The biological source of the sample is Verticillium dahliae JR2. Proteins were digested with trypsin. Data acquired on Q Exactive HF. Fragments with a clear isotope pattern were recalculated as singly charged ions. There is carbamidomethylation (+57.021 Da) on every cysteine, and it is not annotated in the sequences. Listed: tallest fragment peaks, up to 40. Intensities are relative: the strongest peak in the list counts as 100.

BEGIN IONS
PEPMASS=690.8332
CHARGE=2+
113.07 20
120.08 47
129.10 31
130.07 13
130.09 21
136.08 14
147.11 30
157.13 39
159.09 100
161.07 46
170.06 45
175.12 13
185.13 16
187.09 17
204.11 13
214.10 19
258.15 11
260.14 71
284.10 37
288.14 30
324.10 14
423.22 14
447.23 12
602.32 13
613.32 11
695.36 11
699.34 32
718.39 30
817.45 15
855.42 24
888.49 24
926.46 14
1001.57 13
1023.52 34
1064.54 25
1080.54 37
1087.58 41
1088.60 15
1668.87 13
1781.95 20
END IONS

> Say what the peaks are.
147.11 [y1+], 423.22 [y3+], 699.34 [y5+], 855.42 [y7+], 926.46 [y8+], 1023.52 [y9+], 1080.54 [y10+], 129.10 [y1-H2O+], 130.09 [y1-NH3+], 258.15 [y2-H2O+], 284.10 [b2-NH3+], 120.08 [imm. F], 159.09 [imm. W]

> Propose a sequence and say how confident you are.
WNGPAGVFEFEK
Assignment confidence: confident, 99%
Not ruled out: none

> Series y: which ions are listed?
y1, y3, y5, y7, y8, y9 and y10.

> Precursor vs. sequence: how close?
Theoretical m/z = 690.8328, thus error = +0.6 ppm.

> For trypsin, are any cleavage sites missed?
Missed sites: 0.

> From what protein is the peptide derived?
Phosphoglycerate kinase (BJF96_g5178, A0AA44WH10), residues 336 to 347; the same sequence is also encoded elsewhere (other genes: 1).